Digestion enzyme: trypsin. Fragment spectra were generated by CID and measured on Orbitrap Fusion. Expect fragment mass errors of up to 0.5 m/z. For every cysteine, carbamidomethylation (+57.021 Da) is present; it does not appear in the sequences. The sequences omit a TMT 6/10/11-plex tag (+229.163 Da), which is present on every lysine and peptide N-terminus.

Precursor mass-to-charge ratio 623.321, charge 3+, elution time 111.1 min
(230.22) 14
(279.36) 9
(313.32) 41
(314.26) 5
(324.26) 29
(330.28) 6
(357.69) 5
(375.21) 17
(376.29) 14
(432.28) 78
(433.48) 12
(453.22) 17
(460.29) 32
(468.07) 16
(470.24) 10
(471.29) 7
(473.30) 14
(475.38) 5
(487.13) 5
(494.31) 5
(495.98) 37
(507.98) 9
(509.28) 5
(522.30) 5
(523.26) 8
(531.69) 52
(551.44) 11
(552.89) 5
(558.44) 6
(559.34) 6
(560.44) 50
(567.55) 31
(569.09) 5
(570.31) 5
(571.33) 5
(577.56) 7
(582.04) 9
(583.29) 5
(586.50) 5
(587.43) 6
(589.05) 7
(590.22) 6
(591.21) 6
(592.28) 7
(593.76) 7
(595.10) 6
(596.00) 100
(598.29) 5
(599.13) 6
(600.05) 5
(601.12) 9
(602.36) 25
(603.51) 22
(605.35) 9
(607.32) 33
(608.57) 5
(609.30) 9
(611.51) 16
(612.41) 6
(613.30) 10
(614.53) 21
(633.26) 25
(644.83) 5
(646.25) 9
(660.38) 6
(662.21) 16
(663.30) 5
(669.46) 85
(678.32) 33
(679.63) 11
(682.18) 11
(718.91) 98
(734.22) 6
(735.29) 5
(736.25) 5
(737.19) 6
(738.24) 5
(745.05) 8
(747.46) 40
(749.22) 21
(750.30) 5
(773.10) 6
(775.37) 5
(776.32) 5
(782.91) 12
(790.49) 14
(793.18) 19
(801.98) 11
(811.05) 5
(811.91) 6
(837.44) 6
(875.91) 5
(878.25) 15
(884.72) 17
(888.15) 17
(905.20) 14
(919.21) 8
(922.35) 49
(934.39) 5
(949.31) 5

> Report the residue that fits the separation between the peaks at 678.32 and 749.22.
Taking the difference yields 70.90, in agreement with alanine (A), residue mass 71.04.

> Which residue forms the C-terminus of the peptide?
Arginine, R.

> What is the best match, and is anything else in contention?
{"AM(ox)TLQEAEAFVGAER": "99%"}

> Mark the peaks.
375.21  y3 or y7++
432.28  y4
475.38  y9++
495.98  b7++
551.44  b8-H2O++
560.44  b8++
596.00  b9++
662.21  b4
663.30  b4 13C
669.46  b10++
678.32  y6
718.91  b11++
747.46  b12++
749.22  y7
750.30  y7 13C
782.91  b13++
790.49  b5
878.25  y8

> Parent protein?
Plexin-B2 (PLXNB2, O15031), residues 1122 to 1136.